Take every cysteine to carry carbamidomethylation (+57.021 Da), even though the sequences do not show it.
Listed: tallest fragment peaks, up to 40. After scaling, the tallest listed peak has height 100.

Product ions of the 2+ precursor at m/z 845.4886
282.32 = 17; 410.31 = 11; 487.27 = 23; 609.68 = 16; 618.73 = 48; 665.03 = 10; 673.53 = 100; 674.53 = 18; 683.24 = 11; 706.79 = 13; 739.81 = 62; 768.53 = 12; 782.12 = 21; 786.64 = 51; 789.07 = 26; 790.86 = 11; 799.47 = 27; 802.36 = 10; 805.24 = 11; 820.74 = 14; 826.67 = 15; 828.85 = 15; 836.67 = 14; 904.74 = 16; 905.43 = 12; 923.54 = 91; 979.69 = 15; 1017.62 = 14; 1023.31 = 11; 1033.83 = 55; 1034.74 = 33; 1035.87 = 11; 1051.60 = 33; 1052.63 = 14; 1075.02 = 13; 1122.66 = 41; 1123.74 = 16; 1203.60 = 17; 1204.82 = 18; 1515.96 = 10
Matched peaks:
| m/z | ion |
|---|---|
| 487.27 | y4 |
| 673.53 | y6 +GE |
| 786.64 | y7 +L |
| 923.54 | y8 +H |
| 1051.60 | y9 +Q |
| 1122.66 | y10 +A |
| 618.73 | y11^2+ +I |
| 683.24 | y12^2+ +E |
| 739.81 | y13^2+ +L |
| 789.07 | y14^2+ +V |
| 904.74 | b8 |
| 1017.62 | b9 +L |
| 1203.60 | b11 +GE |
| 1515.96 | b14 +NVV |
| 768.53 | y7-H2O |
| 905.43 | y8-H2O |
| 836.67 | p-H2O^2+ |
| 674.53 | y6 isotope |
| 1052.63 | y9 isotope |
| 1123.74 | y10 isotope |
Sequence: LVLEIAQHLGENVVR (high)
Formula: C75H128N22O22
Mass error: +3.1 ppm
Share of listed intensity explained: 64%
Bonds covered: 11 of 14
Protein: ATP synthase subunit beta (atpD, A0A2Z4YIF1)
Residues: 47-61
Species: Rhizobium leguminosarum
Measured neutral mass: 1688.963 Da
Order not fixed by the main ion series: G10-E11, N12-V14

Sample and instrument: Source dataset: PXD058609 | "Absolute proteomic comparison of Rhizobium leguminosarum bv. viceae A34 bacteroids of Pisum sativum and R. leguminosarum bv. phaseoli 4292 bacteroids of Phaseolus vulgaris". Conditions of this sample: material: root nodule bacteroids. Proteolysis: trypsin. Setup: LTQ Orbitrap, CID. Fragment masses are of low resolution, good to about 0.5 m/z.